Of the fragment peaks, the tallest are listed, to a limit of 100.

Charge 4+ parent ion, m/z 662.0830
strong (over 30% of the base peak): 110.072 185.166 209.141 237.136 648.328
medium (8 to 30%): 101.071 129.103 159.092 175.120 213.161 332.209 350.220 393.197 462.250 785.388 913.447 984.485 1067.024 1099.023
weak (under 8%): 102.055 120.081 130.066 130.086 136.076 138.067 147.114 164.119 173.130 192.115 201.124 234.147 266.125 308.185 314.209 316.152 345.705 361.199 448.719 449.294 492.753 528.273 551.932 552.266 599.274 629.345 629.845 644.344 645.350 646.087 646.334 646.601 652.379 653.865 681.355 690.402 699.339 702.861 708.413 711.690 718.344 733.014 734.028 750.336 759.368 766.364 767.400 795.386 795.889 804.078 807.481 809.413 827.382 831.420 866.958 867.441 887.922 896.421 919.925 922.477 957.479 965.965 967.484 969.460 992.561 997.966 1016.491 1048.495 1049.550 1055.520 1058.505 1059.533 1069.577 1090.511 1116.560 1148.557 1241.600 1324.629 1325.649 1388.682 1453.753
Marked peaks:
- 110.072: imm. H
- 209.141: a2
- 237.136: b2
- 185.166: internal-VI-CO
- 648.328: y4
- 785.388: y5
- 213.161: internal-VI
- 462.250: y3
- 332.209: b3-H2O
- 1099.023: y18^2
- 350.220: b3
- 175.120: y1
- 1067.024: y18-CH4SO^2
- 393.197: y5^2
- 159.092: imm. W
- 984.485: y7
- 913.447: y6
- 101.071: imm. Q
- 1055.520: y8
- 827.382: y12^2
- 997.966: y16^2
- 708.413: b7
- 646.334: parent-CH4SO^4 13C
- 919.925: y14^2
- 1048.495: y17^2
- 887.922: y14-CH4SO^2
- 795.889: b14^2
- 1016.491: y17-CH4SO^2
- 449.294: b4
- 965.965: y16-CH4SO^2
- 201.124: internal-VT
- 702.861: b13^2
- 1241.600: y9
- 1148.557: y19^2
- 361.199: y2
- 173.130: internal-VT-CO
- 316.152: y4-NH3^2
- 795.386: y12-CH4SO^2
- 1116.560: y19-CH4SO^2
- 807.481: b8
- 733.014: y18^3
- 1090.511: y18-NH3^2
- 646.087: parent-CH4SO^4
- 831.420: b15^2
- 448.719: y6-NH3^2
- 750.336: y11-NH3^2
- 266.125: internal-QH
- 992.561: b10
- 896.421: y6-NH3
- 690.402: b7-H2O
- 699.339: y17^3
- 314.209: internal-IVT
- 969.460: y15^2
- 629.845: b12^2 13C
- 552.266: y12^3 13C
- 492.753: y7^2
- 528.273: y8^2
- 629.345: b12^2
- 551.932: y12^3
- 345.705: b7-H2O^2
Peptide matches:
1) HVIVTTGVGQHQM(ox)WAAQHWTWR, probability 0.99
Theoretical neutral mass: 2644.2870 Da
Precursor mass error: +6.0 ppm
Explained intensity: 83%
Bond coverage: 18 of 21
From protein: Acetolactate synthase catalytic subunit, mitochondrial (ILV2, P07342)
Protein's organism: Saccharomyces cerevisiae
Stretches of unproven order: H1-V2, G9-Q10, H11-Q12

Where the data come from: Species of origin: Saccharomyces cerevisiae. Sample details: material: mitochondria; genotype: fmp40 deletion; method: Orbitrap Exploris 480, DDA positive mode. Proteolytic enzyme: trypsin. The spectra were recorded with HCD fragmentation.